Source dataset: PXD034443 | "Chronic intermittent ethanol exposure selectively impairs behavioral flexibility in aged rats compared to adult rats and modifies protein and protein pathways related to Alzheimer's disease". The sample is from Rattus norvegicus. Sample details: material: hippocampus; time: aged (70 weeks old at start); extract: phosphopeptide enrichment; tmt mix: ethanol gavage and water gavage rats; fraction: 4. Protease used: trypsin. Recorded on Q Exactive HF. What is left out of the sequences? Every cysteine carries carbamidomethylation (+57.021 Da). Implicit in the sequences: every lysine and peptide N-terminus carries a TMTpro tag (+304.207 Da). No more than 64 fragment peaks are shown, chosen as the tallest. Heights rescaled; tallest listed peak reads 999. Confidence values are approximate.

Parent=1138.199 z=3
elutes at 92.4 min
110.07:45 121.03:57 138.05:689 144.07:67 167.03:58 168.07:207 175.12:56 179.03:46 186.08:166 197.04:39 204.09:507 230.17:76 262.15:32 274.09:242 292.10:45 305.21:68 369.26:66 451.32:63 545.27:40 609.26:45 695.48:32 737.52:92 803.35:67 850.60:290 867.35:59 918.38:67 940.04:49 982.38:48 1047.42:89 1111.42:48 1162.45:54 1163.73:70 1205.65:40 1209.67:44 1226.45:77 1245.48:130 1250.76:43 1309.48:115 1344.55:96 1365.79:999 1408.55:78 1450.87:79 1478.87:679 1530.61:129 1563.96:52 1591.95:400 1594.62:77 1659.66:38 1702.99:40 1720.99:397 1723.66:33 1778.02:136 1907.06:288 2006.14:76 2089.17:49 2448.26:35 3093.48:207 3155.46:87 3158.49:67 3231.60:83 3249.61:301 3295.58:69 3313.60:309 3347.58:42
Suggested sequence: KLPSESDLLEGEVT(+79.97)DEDEEAEM(+15.99)SR
Match probability: 99%
Modified residues: phosphorylation on T14 and oxidation on M22
Chemical formula: C126[13C]14H229N30[15N]4O59PS
Theoretical neutral mass: 3411.5774 Da
Share of listed intensity explained: 55%
Bonds covered: 18 of 23
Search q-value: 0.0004
Taxon: Rattus norvegicus
Precursor neutral mass: 3411.575 Da
Peaks accounted for:
110.07:45(n/a) 121.03:57(n/a) 138.05:689(n/a) 144.07:67(n/a) 167.03:58(n/a) 168.07:207(n/a) 175.12:56(y1) 179.03:46(n/a) 186.08:166(n/a) 197.04:39(n/a) 204.09:507(n/a) 230.17:76(n/a) 262.15:32(y2) 274.09:242(n/a) 292.10:45(n/a) 305.21:68(cleaved tag) 369.26:66(b1++) 451.32:63(n/a) 545.27:40(y5-CH4SO) 609.26:45(y5) 695.48:32(n/a) 737.52:92(b1) 803.35:67(y7-CH4SO) 850.60:290(b2) 867.35:59(y7) 918.38:67(y8-CH4SO) 940.04:49(n/a) 982.38:48(y8) 1047.42:89(y9-CH4SO) 1111.42:48(y9) 1162.45:54(y10-CH4SO) 1163.73:70(b5) 1205.65:40(n/a) 1209.67:44(n/a) 1226.45:77(y10) 1245.48:130(n/a) 1250.76:43(b6) 1309.48:115(y11-H3PO4) 1344.55:96(n/a) 1365.79:999(b7) 1408.55:78(y12-H3PO4) 1450.87:79(a8) 1478.87:679(b8) 1530.61:129(n/a) 1563.96:52(a9) 1591.95:400(b9) 1594.62:77(y14-H3PO4) 1659.66:38(n/a) 1702.99:40(b10-H2O) 1720.99:397(b10) 1723.66:33(y15-H3PO4) 1778.02:136(b11) 1907.06:288(b12) 2006.14:76(b13) 2089.17:49(b14-H3PO4) 2448.26:35(b17-H3PO4) 3093.48:207(n/a) 3155.46:87(n/a) 3158.49:67(n/a) 3231.60:83(n/a) 3249.61:301(n/a) 3295.58:69(n/a) 3313.60:309(n/a) 3347.58:42(n/a)